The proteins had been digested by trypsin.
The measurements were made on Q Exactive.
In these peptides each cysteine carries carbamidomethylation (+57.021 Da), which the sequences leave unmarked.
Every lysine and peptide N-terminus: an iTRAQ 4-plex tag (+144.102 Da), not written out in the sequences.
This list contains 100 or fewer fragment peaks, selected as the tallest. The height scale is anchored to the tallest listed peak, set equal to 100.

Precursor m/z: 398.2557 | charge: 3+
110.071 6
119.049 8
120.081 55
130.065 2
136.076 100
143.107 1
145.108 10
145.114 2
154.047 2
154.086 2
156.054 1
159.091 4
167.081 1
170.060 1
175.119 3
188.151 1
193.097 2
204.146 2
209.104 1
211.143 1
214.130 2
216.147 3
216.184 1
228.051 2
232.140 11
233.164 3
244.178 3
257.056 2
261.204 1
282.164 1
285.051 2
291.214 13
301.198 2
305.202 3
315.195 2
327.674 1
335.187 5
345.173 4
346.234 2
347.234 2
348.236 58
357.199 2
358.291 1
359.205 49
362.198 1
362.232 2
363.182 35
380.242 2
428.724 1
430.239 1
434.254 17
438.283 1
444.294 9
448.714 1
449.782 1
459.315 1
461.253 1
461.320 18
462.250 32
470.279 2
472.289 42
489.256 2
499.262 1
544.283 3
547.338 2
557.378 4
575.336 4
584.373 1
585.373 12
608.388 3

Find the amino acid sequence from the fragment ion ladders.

A precursor at m/z 398.2557 with charge 3+ means a neutral mass of 1191.745 Da.

Beginning at water plus a proton (19.018), read the y ions from the C-terminus:
y1 291.214: +272.196 = K(+144.10)
y2 348.236: +57.022 = G
y3 461.320: +113.084 = L/I
y4 608.388: +147.068 = F
How far from the last y ion to MH+? 584.36 = a stretch of undetermined residues

b ions: N-terminus first, starting mass one proton (1.007):
b1 244.178: +243.171 = V with the terminal +144.10
b2 359.205: +115.027 = D
b3 472.289: +113.084 = L/I
b4 585.373: +113.084 = L/I

The spectrum is assigned to VDLLFLGK, calculated mass 1191.747 Da. The steps do not tell L from I, so the letters chosen there are not shown by the ladders.

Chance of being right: 0.99
Labelled peaks: 120.081: immonium F | 145.108: intact tag | 216.184: a1 | 244.178: b1 | 291.214: y1 | 348.236: y2 | 359.205: b2 | 444.294: a3 | 461.320: y3 | 472.289: b3 | 557.378: a4 | 585.373: b4 | 608.388: y4